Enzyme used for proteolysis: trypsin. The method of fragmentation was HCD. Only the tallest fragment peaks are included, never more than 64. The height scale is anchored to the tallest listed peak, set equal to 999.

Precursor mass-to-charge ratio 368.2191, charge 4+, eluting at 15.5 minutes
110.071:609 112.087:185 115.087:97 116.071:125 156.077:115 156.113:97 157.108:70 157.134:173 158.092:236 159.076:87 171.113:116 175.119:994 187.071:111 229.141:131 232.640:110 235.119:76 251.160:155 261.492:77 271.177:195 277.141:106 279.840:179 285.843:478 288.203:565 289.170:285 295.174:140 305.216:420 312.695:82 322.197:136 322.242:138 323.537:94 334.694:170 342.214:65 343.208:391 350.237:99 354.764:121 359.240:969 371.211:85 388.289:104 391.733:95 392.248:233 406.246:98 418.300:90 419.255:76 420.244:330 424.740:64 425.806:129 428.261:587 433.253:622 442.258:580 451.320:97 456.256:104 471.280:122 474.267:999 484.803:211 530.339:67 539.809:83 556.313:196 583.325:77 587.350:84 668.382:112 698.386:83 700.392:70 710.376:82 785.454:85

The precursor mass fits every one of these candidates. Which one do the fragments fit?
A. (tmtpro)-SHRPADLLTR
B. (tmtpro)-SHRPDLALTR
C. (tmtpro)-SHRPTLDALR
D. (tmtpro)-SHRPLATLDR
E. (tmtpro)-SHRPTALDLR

The answer is (tmtpro)-SHRPTLDALR, option C. Matched b and y ions stand at 9 for A, 9 for B, 17 for C, 9 for D and 13 for E.

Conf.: very high, 99%
Identified fragments: 175.12 (y1), 288.20 (y2), 359.24 (y3), 474.27 (y4), 587.35 (y5), 785.45 (y7), 471.28 (y8²⁺), 539.81 (y9²⁺), 392.25 (b1), 343.21 (b3²⁺), 229.14 (b3³⁺), 391.73 (b4²⁺), 261.49 (b4³⁺), 442.26 (b5²⁺), 295.17 (b5³⁺), 556.31 (b7²⁺), 371.21 (b7³⁺), 157.11 (y1-H2O), 158.09 (y1-NH3), 271.18 (y2-NH3), 342.21 (y3-NH3), 456.26 (y4-H2O), 668.38 (b3-NH3), 334.69 (b3-NH3²⁺), 433.25 (b5-H2O²⁺), 159.08 (internal-DA-CO), 187.07 (internal-DA), 110.07 (Imm-H), 112.09 (Imm-R-NH3), 305.22 (intact tag)